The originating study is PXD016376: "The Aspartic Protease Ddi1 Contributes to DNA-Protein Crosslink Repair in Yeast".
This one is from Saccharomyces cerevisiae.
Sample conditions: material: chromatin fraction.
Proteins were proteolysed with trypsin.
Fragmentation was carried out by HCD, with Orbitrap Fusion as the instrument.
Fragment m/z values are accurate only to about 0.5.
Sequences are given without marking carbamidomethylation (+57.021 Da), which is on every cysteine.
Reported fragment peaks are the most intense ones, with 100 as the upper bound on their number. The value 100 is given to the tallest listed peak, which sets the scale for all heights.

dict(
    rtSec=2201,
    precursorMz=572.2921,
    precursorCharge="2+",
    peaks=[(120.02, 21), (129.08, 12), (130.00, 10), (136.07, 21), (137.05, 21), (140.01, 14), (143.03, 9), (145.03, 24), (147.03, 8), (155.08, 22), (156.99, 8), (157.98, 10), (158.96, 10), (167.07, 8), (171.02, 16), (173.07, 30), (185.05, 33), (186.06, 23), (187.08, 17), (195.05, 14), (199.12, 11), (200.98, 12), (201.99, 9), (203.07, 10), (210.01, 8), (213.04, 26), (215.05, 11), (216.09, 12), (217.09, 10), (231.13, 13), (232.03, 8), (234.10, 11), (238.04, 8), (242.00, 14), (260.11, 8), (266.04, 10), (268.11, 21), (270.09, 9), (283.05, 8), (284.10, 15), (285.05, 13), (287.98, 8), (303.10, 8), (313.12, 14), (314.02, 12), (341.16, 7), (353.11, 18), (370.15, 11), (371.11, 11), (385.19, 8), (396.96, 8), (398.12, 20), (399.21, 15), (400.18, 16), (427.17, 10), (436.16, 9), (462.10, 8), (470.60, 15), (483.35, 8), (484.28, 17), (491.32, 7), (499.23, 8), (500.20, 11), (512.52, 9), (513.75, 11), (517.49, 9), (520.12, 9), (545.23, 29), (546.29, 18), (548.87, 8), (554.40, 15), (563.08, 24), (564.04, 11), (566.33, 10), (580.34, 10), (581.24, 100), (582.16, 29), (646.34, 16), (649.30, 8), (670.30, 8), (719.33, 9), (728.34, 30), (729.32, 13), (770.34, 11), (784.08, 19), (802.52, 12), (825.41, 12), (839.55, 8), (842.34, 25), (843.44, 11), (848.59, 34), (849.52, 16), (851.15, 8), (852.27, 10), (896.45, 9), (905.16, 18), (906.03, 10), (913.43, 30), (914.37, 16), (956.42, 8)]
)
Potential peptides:
- ETANFPSELK[Label:13C(6)15N(2)]: 0.99
Calculated monoisotopic mass: 1142.5699 Da
Error: -0.2 ppm
Matched intensity: 29%
Protein: Protein SDA1 (SDA1, P53313)
Residues: 104-113
Peak identities:
120.02  imm F
155.08  y1
203.07  a2
213.04  b2-H2O
231.13  b2
268.11  y2
284.10  b3-H2O
398.12  b4-H2O
484.28  y4
581.24  y5
582.16  y5 13C
728.34  y6
729.32  y6 13C
842.34  y7
843.44  y7 13C
913.43  y8
914.37  y8 13C